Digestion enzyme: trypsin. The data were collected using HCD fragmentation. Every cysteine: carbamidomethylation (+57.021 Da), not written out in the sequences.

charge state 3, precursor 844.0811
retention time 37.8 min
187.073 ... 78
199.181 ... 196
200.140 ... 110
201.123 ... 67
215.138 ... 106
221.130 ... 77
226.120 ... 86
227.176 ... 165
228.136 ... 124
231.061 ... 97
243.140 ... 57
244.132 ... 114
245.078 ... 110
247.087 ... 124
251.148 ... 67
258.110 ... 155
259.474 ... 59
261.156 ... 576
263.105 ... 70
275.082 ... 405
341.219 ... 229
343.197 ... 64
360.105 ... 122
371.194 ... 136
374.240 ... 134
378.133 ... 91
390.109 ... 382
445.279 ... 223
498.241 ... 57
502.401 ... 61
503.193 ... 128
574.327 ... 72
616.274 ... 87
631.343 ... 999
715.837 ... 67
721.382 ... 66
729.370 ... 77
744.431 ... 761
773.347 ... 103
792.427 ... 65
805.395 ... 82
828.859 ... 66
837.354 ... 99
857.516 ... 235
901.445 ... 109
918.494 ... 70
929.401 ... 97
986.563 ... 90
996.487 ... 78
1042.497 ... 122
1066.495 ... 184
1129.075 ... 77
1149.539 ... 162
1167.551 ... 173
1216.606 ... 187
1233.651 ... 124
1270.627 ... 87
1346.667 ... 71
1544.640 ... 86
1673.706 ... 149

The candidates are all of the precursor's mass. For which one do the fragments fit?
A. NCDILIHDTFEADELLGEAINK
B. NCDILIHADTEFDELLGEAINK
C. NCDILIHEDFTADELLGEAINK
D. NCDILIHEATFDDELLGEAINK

NCDILIHEATFDDELLGEAINK (D). Count the b and y ions that match: 17 for A, 17 for B, 18 for C and 21 for D.

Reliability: almost certain
Fragment annotation: {"631.343": "y6", "744.431": "y7", "261.156": "y2", "275.082": "b2", "390.109": "b3", "857.516": "y8", "445.279": "y4", "199.181": "internal-IL-CO", "1216.606": "y11", "1066.495": "b9", "1167.551": "b10", "227.176": "internal-IL", "1149.539": "b10-H2O", "258.110": "internal-GEA", "1673.706": "b14", "371.194": "internal-LGEA", "374.240": "y3", "503.193": "b4", "228.136": "internal-IN", "247.087": "a2", "360.105": "internal-DDE", "244.132": "y2-NH3", "245.078": "internal-DE", "200.140": "internal-IN-CO", "901.445": "y16++", "837.354": "b14++", "231.061": "internal-DD", "378.133": "internal-FDD", "986.563": "y9", "616.274": "b5", "1544.640": "b13", "187.073": "internal-GE", "729.370": "b6", "574.327": "y5", "1346.667": "y12-NH3", "263.105": "internal-FD", "828.859": "b14-NH3++", "498.241": "b8++"}